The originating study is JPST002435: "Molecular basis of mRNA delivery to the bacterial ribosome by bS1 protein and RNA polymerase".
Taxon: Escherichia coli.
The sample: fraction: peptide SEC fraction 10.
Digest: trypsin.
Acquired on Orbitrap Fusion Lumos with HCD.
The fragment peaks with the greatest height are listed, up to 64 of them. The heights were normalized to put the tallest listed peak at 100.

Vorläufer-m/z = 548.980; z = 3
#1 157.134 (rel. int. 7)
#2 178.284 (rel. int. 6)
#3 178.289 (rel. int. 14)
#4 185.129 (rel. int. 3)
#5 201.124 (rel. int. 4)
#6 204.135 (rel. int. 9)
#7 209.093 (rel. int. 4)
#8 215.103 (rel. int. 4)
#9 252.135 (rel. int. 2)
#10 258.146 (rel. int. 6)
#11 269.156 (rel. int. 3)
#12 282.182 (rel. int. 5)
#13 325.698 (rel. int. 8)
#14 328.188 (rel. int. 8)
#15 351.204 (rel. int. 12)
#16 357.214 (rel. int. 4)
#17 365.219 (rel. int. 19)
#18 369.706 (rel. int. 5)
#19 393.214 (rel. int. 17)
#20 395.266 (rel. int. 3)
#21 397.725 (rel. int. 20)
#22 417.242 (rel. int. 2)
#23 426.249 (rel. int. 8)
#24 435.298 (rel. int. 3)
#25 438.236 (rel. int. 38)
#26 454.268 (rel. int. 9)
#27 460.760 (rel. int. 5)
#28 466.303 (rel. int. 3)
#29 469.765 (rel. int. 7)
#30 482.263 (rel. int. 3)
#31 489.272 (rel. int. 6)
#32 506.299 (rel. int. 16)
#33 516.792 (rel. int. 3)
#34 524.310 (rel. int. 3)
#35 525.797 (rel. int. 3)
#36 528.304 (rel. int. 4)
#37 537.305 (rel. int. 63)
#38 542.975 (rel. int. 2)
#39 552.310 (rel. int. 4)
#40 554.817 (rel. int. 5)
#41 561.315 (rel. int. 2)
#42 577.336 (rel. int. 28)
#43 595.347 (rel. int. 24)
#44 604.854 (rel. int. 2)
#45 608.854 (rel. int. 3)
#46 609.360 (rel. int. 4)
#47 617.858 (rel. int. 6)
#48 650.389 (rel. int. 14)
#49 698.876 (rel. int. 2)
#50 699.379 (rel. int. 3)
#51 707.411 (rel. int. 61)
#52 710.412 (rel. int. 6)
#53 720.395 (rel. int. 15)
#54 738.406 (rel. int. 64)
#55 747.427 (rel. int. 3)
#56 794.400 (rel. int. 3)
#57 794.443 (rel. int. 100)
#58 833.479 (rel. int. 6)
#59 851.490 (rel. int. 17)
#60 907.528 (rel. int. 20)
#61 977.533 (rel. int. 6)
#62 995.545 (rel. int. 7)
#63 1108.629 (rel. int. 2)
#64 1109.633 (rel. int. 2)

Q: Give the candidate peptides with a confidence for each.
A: EPAILAE(+14.02)ISGIVSFGK
Match confidence: 90%

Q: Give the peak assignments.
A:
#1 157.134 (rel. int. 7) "int(AI-CO)"
#2 178.284 (rel. int. 6) "?"
#3 178.289 (rel. int. 14) "?"
#4 185.129 (rel. int. 3) "int(AI)"
#5 201.124 (rel. int. 4) "int(IS)"
#6 204.135 (rel. int. 9) "y2+"
#7 209.093 (rel. int. 4) "b2-H2O+"
#8 215.103 (rel. int. 4) "int(AE(+14.02))"
#9 252.135 (rel. int. 2) "?"
#10 258.146 (rel. int. 6) "int(ISG)"
#11 269.156 (rel. int. 3) "y5++"
#12 282.182 (rel. int. 5) "int(PAI)"
#13 325.698 (rel. int. 8) "y6++"
#14 328.188 (rel. int. 8) "int(LAE(+14.02))"
#15 351.204 (rel. int. 12) "y3+"
#16 357.214 (rel. int. 4) "int(SGIV)"
#17 365.219 (rel. int. 19) "?"
#18 369.706 (rel. int. 5) "?"
#19 393.214 (rel. int. 17) "b4-H2O+"
#20 395.266 (rel. int. 3) "int(PAIL)"
#21 397.725 (rel. int. 20) "y8++"
#22 417.242 (rel. int. 2) "?"
#23 426.249 (rel. int. 8) "?"
#24 435.298 (rel. int. 3) "?"
#25 438.236 (rel. int. 38) "y4+"
#26 454.268 (rel. int. 9) "y9++"
#27 460.760 (rel. int. 5) "?"
#28 466.303 (rel. int. 3) "int(PAILA)"
#29 469.765 (rel. int. 7) "?"
#30 482.263 (rel. int. 3) "?"
#31 489.272 (rel. int. 6) "?"
#32 506.299 (rel. int. 16) "b5-H2O+"
#33 516.792 (rel. int. 3) "y10-H2O++"
#34 524.310 (rel. int. 3) "b5+"
#35 525.797 (rel. int. 3) "y10++"
#36 528.304 (rel. int. 4) "?"
#37 537.305 (rel. int. 63) "y5+"
#38 542.975 (rel. int. 2) "p-H2O+++"
#39 552.310 (rel. int. 4) "y11-H2O++"
#40 554.817 (rel. int. 5) "?"
#41 561.315 (rel. int. 2) "y11++"
#42 577.336 (rel. int. 28) "b6-H2O+"
#43 595.347 (rel. int. 24) "b6+"
#44 604.854 (rel. int. 2) "?"
#45 608.854 (rel. int. 3) "y12-H2O++"
#46 609.360 (rel. int. 4) "int(PAILAE(+14.02))"
#47 617.858 (rel. int. 6) "y12++"
#48 650.389 (rel. int. 14) "y6+"
#49 698.876 (rel. int. 2) "?"
#50 699.379 (rel. int. 3) "?"
#51 707.411 (rel. int. 61) "y7+"
#52 710.412 (rel. int. 6) "a7+"
#53 720.395 (rel. int. 15) "b7-H2O+"
#54 738.406 (rel. int. 64) "b7+"
#55 747.427 (rel. int. 3) "?"
#56 794.400 (rel. int. 3) "?"
#57 794.443 (rel. int. 100) "y8+"
#58 833.479 (rel. int. 6) "b8-H2O+"
#59 851.490 (rel. int. 17) "b8+"
#60 907.528 (rel. int. 20) "y9+"
#61 977.533 (rel. int. 6) "b10-H2O+"
#62 995.545 (rel. int. 7) "b10+"
#63 1108.629 (rel. int. 2) "b11+"
#64 1109.633 (rel. int. 2) "b11+ 13C"

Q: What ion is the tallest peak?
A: m/z 794.443 is labelled y8+, which refers to the last 8 residues (SGIVSFGK), charge 1+.